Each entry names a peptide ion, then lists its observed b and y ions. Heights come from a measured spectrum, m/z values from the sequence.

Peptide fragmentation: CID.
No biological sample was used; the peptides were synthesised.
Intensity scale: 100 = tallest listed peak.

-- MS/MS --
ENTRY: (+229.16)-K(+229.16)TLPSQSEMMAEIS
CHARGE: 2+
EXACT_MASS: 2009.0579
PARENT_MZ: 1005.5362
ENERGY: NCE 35
587.428 / 2 <b1>;
600.871 / 1 <b7²⁺>;
665.393 / 18 <b8²⁺>;
688.476 / 2 <b2>;
730.913 / 31 <b9²⁺>;
796.433 / 34 <b10²⁺>;
801.560 / 9 <b3>;
831.952 / 45 <b11²⁺>;
896.473 / 100 <b12²⁺>;
897.369 / 55 <y8>;
953.015 / 60 <b13²⁺>;
985.645 / 1 <b5>;
1113.703 / 3 <b6>;
1200.735 / 1 <b7>;
1209.513 / 2 <y11>;
1329.778 / 3 <b8>;
1460.818 / 2 <b9>;
1591.859 / 1 <b10>

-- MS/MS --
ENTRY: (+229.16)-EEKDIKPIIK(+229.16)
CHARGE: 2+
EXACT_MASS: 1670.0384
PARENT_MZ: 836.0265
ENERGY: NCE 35
359.213 / 9 <b1>;
376.276 / 100 <y1>;
470.841 / 26 <y6²⁺>;
486.782 / 7 <b6²⁺>;
488.255 / 10 <b2>;
489.360 / 52 <y2>;
528.355 / 4 <y7²⁺>;
602.444 / 4 <y3>;
648.392 / 31 <b9²⁺>;
656.924 / 56 <y9²⁺>;
699.497 / 16 <y4>;
731.377 / 11 <b4>;
827.592 / 21 <y5>;
1182.693 / 59 <b8>;
1183.798 / 15 <y8>;
1295.777 / 53 <b9>;
1312.840 / 22 <y9>

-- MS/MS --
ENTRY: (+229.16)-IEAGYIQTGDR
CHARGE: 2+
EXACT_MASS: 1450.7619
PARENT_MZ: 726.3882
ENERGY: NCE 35
290.146 / 1 <y2>;
343.254 / 39 <b1>;
347.167 / 4 <y3>;
448.215 / 10 <y4>;
472.297 / 78 <b2>;
543.334 / 31 <b3>;
576.274 / 11 <y5>;
600.355 / 27 <b4>;
689.358 / 17 <y6>;
763.419 / 65 <b5>;
852.421 / 12 <y7>;
876.503 / 59 <b6>;
909.442 / 48 <y8>;
980.480 / 90 <y9>;
1004.561 / 47 <b7>;
1105.609 / 12 <b8>;
1109.522 / 100 <y10>;
1162.631 / 4 <b9>;
1277.657 / 97 <b10>

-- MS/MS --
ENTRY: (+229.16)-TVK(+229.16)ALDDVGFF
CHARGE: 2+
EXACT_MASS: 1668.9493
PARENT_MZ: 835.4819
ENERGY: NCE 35
331.218 / 1 <b1>;
430.286 / 5 <b2>;
486.336 / 3 <b5²⁺>;
543.850 / 25 <b6²⁺>;
601.363 / 100 <b7²⁺>;
650.897 / 18 <b8²⁺>;
670.377 / 3 <y10²⁺>;
679.408 / 53 <b9²⁺>;
752.942 / 49 <b10²⁺>;
787.544 / 4 <b3>;
812.383 / 3 <y7>;
858.581 / 3 <b4>;
971.665 / 2 <b5>;
1086.692 / 3 <b6>;
1201.719 / 2 <b7>;
1240.677 / 2 <y9>;
1300.788 / 1 <b8>;
1339.746 / 1 <y10>;
1357.809 / 1 <b9>

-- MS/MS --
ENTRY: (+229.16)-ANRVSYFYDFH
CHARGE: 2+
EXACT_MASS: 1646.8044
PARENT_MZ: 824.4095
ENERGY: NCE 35
301.207 / 1 <b1>;
303.145 / 4 <y2>;
418.172 / 1 <y3>;
446.187 / 1 <y6²⁺>;
534.295 / 1 <b7²⁺>;
571.351 / 2 <b3>;
581.235 / 2 <y4>;
615.827 / 3 <b8²⁺>;
670.420 / 2 <b4>;
673.341 / 100 <b9²⁺>;
728.304 / 3 <y5>;
746.875 / 22 <b10²⁺>;
757.452 / 6 <b5>;
891.367 / 1 <y6>;
920.515 / 4 <b6>;
978.399 / 2 <y7>;
1067.583 / 4 <b7>;
1230.647 / 4 <b8>;
1345.674 / 17 <b9>;
1347.612 / 1 <y10>;
1492.742 / 11 <b10>

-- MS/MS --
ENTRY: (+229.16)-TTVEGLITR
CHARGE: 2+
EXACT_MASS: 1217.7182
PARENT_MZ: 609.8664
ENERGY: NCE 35
175.119 / 11 <y1>;
276.167 / 7 <y2>;
331.218 / 23 <b1>;
389.251 / 4 <y3>;
432.266 / 14 <b2>;
444.761 / 1 <y8²⁺>;
502.335 / 4 <y4>;
531.334 / 16 <b3>;
559.356 / 100 <y5>;
660.377 / 70 <b4>;
688.399 / 19 <y6>;
717.398 / 34 <b5>;
787.467 / 18 <y7>;
830.482 / 73 <b6>;
888.515 / 47 <y8>;
943.566 / 53 <b7>;
1044.614 / 30 <b8>

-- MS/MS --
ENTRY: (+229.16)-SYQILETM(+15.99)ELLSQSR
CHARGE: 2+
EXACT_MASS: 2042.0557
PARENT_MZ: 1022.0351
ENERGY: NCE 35
608.324 / 100 <b3>;
703.410 / 67 <y6>;
721.408 / 100 <b4>;
834.492 / 100 <b5>;
963.535 / 100 <b6>;
1064.583 / 33 <b7>;
1080.535 / 33 <y9>;
1322.662 / 33 <y11>

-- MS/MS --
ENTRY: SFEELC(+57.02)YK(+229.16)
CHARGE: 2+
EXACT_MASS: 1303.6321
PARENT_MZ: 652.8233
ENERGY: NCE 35
235.108 / 5 <b2>;
364.150 / 6 <b3>;
376.276 / 79 <y1>;
406.731 / 3 <y4²⁺>;
471.252 / 3 <y5²⁺>;
493.193 / 15 <b4>;
535.773 / 20 <y6²⁺>;
539.339 / 72 <y2>;
606.277 / 33 <b5>;
609.307 / 5 <y7²⁺>;
699.370 / 100 <y3>;
766.308 / 21 <b6>;
812.454 / 31 <y4>;
929.371 / 24 <b7>;
941.496 / 20 <y5>;
1070.539 / 4 <y6>

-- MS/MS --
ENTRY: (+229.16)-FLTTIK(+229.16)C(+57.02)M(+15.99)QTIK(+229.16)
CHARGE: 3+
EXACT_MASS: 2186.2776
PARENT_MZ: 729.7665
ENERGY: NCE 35
359.737 / 3 <y4²⁺>;
376.276 / 71 <y1>;
377.239 / 55 <b1>;
489.360 / 32 <y2>;
490.323 / 49 <b2>;
513.270 / 3 <y6²⁺>;
581.884 / 51 <b6²⁺>;
590.407 / 43 <y3>;
591.370 / 29 <b3>;
661.899 / 42 <b7²⁺>;
692.418 / 62 <b4>;
718.466 / 20 <y4>;
735.417 / 3 <b8²⁺>;
748.441 / 15 <y8²⁺>;
798.965 / 60 <y9²⁺>;
805.502 / 18 <b5>;
849.970 / 95 <b10²⁺>;
865.501 / 18 <y5>;
906.512 / 100 <b11²⁺>;
1025.532 / 9 <y6>;
1162.760 / 5 <b6>;
1382.790 / 3 <y7>

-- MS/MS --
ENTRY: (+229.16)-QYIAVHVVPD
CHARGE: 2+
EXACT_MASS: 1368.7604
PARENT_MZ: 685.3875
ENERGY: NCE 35
231.098 / 3 <y2>;
330.166 / 2 <y3>;
471.274 / 31 <b6²⁺>;
506.777 / 3 <y9²⁺>;
521.292 / 68 <b2>;
566.293 / 1 <y5>;
570.342 / 100 <b8²⁺>;
634.376 / 1 <b3>;
705.413 / 1 <b4>;
804.482 / 8 <b5>;
941.541 / 2 <b6>;
1012.546 / 7 <y9>;
1040.609 / 4 <b7>;
1139.677 / 7 <b8>